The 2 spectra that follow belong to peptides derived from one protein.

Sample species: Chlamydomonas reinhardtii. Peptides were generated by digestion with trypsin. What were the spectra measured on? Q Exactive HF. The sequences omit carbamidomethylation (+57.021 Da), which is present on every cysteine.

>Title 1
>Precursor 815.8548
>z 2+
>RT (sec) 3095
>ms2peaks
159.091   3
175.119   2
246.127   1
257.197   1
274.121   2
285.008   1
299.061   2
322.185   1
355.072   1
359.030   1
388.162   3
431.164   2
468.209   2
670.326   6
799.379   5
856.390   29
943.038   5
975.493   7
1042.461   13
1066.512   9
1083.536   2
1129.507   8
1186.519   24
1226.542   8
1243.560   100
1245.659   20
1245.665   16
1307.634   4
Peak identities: [(175.119, "y1+"), (322.185, "y2+"), (670.326, "y5+"), (799.379, "y6+"), (856.390, "y7+"), (1042.461, "y8+"), (1129.507, "y9+"), (1186.519, "y10+"), (1243.560, "y11+"), (388.162, "b3+"), (1226.542, "y11-NH3+"), (159.091, "Imm-W")]
Peptide call: NSWGGSWGEQGYFR - 99%

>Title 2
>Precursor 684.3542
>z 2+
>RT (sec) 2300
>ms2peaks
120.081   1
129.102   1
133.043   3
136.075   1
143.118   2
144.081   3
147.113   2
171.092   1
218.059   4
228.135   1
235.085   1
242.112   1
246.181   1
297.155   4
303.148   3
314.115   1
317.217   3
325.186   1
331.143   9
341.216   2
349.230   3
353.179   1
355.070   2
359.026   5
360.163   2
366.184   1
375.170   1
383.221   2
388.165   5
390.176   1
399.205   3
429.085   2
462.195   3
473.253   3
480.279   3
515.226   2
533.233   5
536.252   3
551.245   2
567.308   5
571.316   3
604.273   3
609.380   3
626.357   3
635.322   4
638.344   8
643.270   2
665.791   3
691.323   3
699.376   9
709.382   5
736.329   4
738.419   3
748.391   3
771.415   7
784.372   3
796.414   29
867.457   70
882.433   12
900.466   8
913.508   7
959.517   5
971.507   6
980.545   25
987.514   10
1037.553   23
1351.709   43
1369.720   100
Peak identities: [(147.113, "y1+"), (246.181, "y2+"), (317.217, "y3+"), (480.279, "y4+"), (567.308, "y5+"), (638.344, "y6+"), (709.382, "y7+"), (796.414, "y8+"), (867.457, "y9+"), (980.545, "y10+"), (1037.553, "y11+"), (331.143, "b3+"), (388.165, "b4+"), (129.102, "y1-H2O+"), (143.118, "a2+"), (303.148, "a3+"), (133.043, "Imm-C(cam)"), (136.075, "Imm-Y")]
Peptide call: GLCGIASAASYAVK - 99%

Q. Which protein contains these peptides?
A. Granulins domain-containing protein (CHLRE_05g247851v5, A8I5R9).

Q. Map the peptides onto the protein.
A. NSWGGSWGEQGYFR (315-328), GLCGIASAASYAVK (337-350).

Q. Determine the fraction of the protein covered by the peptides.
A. 28 of 498 residues (6%).